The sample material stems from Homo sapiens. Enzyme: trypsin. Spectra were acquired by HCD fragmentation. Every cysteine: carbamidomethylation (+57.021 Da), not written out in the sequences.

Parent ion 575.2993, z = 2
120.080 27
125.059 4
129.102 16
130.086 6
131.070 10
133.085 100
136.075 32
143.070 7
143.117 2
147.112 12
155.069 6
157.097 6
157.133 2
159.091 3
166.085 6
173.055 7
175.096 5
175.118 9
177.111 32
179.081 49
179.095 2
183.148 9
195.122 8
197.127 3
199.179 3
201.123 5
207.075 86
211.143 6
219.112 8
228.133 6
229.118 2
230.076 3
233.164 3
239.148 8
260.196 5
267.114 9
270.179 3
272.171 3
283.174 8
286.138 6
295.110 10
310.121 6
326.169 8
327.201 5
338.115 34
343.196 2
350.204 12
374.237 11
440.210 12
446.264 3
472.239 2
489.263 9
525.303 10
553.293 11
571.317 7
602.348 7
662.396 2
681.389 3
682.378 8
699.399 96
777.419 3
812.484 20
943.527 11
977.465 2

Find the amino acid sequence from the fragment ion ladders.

Charge 2+ and m/z 575.2993 put the neutral mass of the precursor at 1148.584 Da.

y series from the C-terminal end, starting value H2O + H+ (19.018):
y1 147.112: +128.094 = K
y2 260.196: +113.084 = L/I
y3 374.237: +114.041 = N
y4 489.263: +115.026 = D
y5 602.348: +113.085 = L/I
y6 699.399: +97.051 = P
y7 812.484: +113.085 = L/I
y8 943.527: +131.043 = M
Step from the final y ion to the whole peptide (MH+): 206.06 = Y with the terminal +43.01

Reading from the N-terminal end, the b series starts at a proton (1.007):
b1 207.075: +206.068 = Y with the terminal +43.01
b2 338.115: +131.040 = M

We match the spectrum to (carb)-YMLPLDNLK, calculated mass 1148.590 Da. The mass differences alone cannot distinguish L from I.

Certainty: 0.99
Fragment annotation:
mz,ion
147.112,y1
260.196,y2
374.237,y3
489.263,y4
602.348,y5
699.399,y6
350.204,y6(2+)
812.484,y7
943.527,y8
207.075,b1
338.115,b2
129.102,y1-H2O
130.086,y1-NH3
472.239,y4-NH3
681.389,y6-H2O
682.378,y6-NH3
179.081,a1
310.121,a2
183.148,int. LP-CO
201.123,int. LD-CO
211.143,int. LP
228.133,int. NL
229.118,int. LD
230.076,int. DN
326.169,int. PLD
440.210,int. PLDN
553.293,int. PLDNL
136.075,imm. Y